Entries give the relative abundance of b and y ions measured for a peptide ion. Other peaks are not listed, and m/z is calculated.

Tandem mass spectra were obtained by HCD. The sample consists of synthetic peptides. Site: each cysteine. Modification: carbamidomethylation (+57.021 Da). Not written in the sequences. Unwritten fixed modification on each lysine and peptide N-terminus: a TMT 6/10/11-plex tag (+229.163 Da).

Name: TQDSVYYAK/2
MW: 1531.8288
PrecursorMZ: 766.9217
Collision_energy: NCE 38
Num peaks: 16
331.218 35 b1
376.276 63 y1
447.313 58 y2
459.276 16 b2
574.303 100 b3
610.376 53 y3
661.335 66 b4
760.404 65 b5
773.440 66 y4
872.508 17 y5
923.467 62 b6
959.540 46 y6
1074.567 15 y7
1086.531 27 b7
1157.568 12 b8
1202.625 16 y8

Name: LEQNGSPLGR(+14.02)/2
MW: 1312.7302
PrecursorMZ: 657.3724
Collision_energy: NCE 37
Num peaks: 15
189.135 100 y1
246.156 13 y2
343.254 76 b1
359.240 4 y3
456.293 32 y4
472.297 75 b2
543.325 10 y5
600.346 60 y6
714.389 49 y7
771.420 30 b5
842.448 41 y8
858.452 83 b6
971.490 44 y9
1068.589 16 b8
1125.610 16 b9

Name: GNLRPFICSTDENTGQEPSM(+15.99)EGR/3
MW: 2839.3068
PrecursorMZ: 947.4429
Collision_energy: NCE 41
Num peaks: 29
175.119 35 y1
181.095 3 y3²⁺
232.140 67 y2
287.192 12 b1
335.714 11 b4²⁺
361.183 15 y3
384.240 2 b5²⁺
401.235 38 b2
457.774 11 b6²⁺
508.218 2 y4
514.319 36 b3
594.331 7 b8²⁺
595.250 2 y5
637.847 8 b9²⁺
670.420 12 b4
688.371 8 b10²⁺
692.303 9 y6
745.885 100 b11²⁺
810.406 27 b12²⁺
821.346 7 y7
867.428 33 b13²⁺
914.541 3 b6
917.951 4 b14²⁺
946.462 13 b15²⁺
1006.426 2 y9
1027.625 4 b7
1075.013 3 b17²⁺
1490.762 11 b11
1733.848 2 b13

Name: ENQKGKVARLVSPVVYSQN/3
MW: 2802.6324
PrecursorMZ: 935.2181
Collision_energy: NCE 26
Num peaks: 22
133.061 9 y1
261.119 47 y2
348.151 51 y3
359.213 9 b1
511.215 53 y4
610.283 14 y5
686.929 7 b6²⁺
736.464 9 b7²⁺
771.982 5 b8²⁺
806.404 14 y7
850.033 7 b9²⁺
893.436 9 y8
906.575 7 b10²⁺
923.541 26 y15²⁺
956.109 40 b11²⁺
999.625 35 b12²⁺
1097.686 44 b14²⁺
1147.220 100 b15²⁺
1223.221 5 y18²⁺
1228.751 67 b16²⁺
1272.267 33 b17²⁺
1336.297 5 b18²⁺

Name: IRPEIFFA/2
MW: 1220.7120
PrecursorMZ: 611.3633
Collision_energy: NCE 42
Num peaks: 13
237.123 28 y2
343.254 11 b1
363.229 100 b4²⁺
419.771 16 b5²⁺
493.305 26 b6²⁺
499.355 7 b2
566.839 5 b7²⁺
596.408 2 b3
723.371 2 y6
725.451 33 b4
838.535 13 b5
879.472 3 y7
985.603 8 b6

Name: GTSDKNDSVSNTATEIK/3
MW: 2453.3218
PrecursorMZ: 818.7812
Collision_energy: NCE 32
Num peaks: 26
376.276 34 y1
474.282 6 b5²⁺
475.271 2 b3
489.360 23 y2
531.303 6 b6²⁺
588.817 100 b7²⁺
590.298 23 b4
618.402 11 y3
632.333 18 b8²⁺
681.867 24 b9²⁺
719.450 25 y4
725.383 11 b10²⁺
782.404 20 b11²⁺
790.487 16 y5
832.928 22 b12²⁺
868.447 23 b13²⁺
891.535 9 y6
918.971 12 b14²⁺
933.023 22 y13²⁺
983.492 18 b15²⁺
1005.578 6 y7
1034.052 3 y15²⁺
1040.034 9 b16²⁺
1092.610 10 y8
1176.626 3 b7
1278.710 12 y10

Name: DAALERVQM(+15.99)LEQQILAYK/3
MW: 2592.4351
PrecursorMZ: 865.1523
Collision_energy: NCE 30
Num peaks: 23
345.197 47 b1
376.276 71 y1
416.234 12 b2
443.253 12 b6²⁺
487.271 12 b3
539.339 82 y2
556.817 12 b8²⁺
600.355 12 b4
610.376 100 y3
630.334 12 b9²⁺
686.876 12 b10²⁺
723.460 100 y4
729.398 12 b5
751.398 35 b11²⁺
836.544 41 y5
879.456 82 b13²⁺
935.998 53 b14²⁺
964.603 18 y6
992.540 41 b15²⁺
1028.059 29 b16²⁺
1092.661 12 y7
1109.591 6 b17²⁺
1125.130 12 y17²⁺